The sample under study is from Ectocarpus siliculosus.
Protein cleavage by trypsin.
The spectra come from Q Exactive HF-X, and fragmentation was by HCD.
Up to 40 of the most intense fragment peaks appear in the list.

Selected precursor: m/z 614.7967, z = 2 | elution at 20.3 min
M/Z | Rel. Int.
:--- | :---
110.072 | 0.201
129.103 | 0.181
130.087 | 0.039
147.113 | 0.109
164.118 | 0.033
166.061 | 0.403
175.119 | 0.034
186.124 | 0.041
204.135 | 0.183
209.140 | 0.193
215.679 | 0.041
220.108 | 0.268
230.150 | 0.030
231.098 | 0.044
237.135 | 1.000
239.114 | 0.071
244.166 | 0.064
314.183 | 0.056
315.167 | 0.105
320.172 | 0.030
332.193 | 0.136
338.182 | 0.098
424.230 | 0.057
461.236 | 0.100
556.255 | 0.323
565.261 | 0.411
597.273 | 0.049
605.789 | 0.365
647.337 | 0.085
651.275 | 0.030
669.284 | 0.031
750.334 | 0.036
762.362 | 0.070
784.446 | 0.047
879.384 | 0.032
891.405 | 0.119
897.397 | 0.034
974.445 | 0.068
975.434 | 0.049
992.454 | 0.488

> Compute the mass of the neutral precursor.
From (m/z − 1.00728) × 2 we get 1227.579 Da.

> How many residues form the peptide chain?
Number of residues: 11.

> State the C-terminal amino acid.
K = lysine.

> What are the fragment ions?
m/z 110.072: imm. H
m/z 129.103: y1-H2O
m/z 130.087: y1-NH3
m/z 147.113: y1
m/z 186.124: y2-H2O
m/z 204.135: y2
m/z 209.140: a2
m/z 231.098: TE internal
m/z 237.135: b2
m/z 239.114: HT internal
m/z 314.183: y3-H2O
m/z 315.167: y3-NH3
m/z 320.172: b3-H2O
m/z 332.193: y3
m/z 338.182: b3
m/z 461.236: y4
m/z 556.255: y10-H2O²⁺
m/z 565.261: y10²⁺
m/z 605.789: parent-H2O²⁺
m/z 647.337: y6
m/z 651.275: b6-H2O
m/z 669.284: b6
m/z 762.362: y7
m/z 879.384: b8-H2O
m/z 891.405: y8
m/z 897.397: b8
m/z 974.445: y9-H2O
m/z 975.434: y9-NH3
m/z 992.454: y9

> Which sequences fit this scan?
VHTEDSVEQGK
Conf.: very high

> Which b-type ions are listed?
b2, b3, b6 and b8.

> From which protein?
Asn/thr-rich large protein family protein (Esi_0016_0081, D7FLJ6), residues 176 to 186 (shared; other genes: 1).